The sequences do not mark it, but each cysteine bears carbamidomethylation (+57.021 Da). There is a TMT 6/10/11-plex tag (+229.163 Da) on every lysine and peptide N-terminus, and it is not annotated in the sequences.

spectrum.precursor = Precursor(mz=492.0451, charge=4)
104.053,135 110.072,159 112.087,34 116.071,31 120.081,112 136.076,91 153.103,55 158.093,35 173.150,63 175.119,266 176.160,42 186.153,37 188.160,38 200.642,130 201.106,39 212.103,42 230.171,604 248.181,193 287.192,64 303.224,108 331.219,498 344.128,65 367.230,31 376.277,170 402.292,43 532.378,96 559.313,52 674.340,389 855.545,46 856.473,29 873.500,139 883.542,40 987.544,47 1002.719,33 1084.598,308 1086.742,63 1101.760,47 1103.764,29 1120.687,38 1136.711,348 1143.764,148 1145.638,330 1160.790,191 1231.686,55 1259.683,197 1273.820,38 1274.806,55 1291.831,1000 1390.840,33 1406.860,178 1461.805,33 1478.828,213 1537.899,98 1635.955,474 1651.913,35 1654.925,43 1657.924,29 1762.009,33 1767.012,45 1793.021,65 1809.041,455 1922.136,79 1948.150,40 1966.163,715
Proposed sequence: TPMDMGTIKKR (99%)
Mods: only the fixed ones
Molecular formula: C77[13C]12H156N19[15N]3O22S2
Bond coverage: 9 of 10
Organism: Homo sapiens
Observed mass: 1964.151 Da
Peak annotations:
104.053,135(imm M) 110.072,159(?) 112.087,34(imm R-17) 116.071,31(?) 120.081,112(?) 136.076,91(?) 153.103,55(?) 158.093,35(y1-17) 173.150,63(?) 175.119,266(y1) 176.160,42(?) 186.153,37(?) 188.160,38(?) 200.642,130(?) 201.106,39(?) 212.103,42(?) 230.171,604(tag ion) 248.181,193(?) 287.192,64(?) 303.224,108(a1) 331.219,498(b1) 344.128,65(PMD internal) 367.230,31(?) 376.277,170(?) 402.292,43(?) 532.378,96(y2) 559.313,52(b3) 674.340,389(b4) 855.545,46(?) 856.473,29(?) 873.500,139(?) 883.542,40(?) 987.544,47(?) 1002.719,33(y4) 1084.598,308(?) 1086.742,63(y5-17) 1101.760,47(?) 1103.764,29(y5) 1120.687,38(?) 1136.711,348(?) 1143.764,148(y6-17) 1145.638,330(?) 1160.790,191(y6) 1231.686,55(?) 1259.683,197(?) 1273.820,38(y7-18) 1274.806,55(y7-17) 1291.831,1000(y7) 1390.840,33(?) 1406.860,178(y8) 1461.805,33(?) 1478.828,213(?) 1537.899,98(y9) 1635.955,474(?) 1651.913,35(?) 1654.925,43(?) 1657.924,29(?) 1762.009,33(?) 1767.012,45(?) 1793.021,65(?) 1809.041,455(?) 1922.136,79(?) 1948.150,40(?) 1966.163,715(?)

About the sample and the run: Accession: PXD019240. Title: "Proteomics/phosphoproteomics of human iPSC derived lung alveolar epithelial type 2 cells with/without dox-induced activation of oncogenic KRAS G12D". Sample source (organism): Homo sapiens. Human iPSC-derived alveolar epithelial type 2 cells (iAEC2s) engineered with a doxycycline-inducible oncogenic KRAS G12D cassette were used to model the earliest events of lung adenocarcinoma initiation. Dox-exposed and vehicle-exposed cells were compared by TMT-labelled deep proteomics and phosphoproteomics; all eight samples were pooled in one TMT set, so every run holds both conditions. Sample details: strain: iPSC line with NKX2-1 GFP and SFTPC tdTomato reporters; material: iPSC-derived alveolar epithelial type 2 cells; genotype: doxycycline-inducible KRAS G12D in AAVS1; extract: whole proteome; tmt mix: doxycycline vs vehicle. Enzyme: trypsin. Instrument | Q Exactive HF-X. Fragment peaks have been charge-reduced to 1+ wherever their charge could be determined.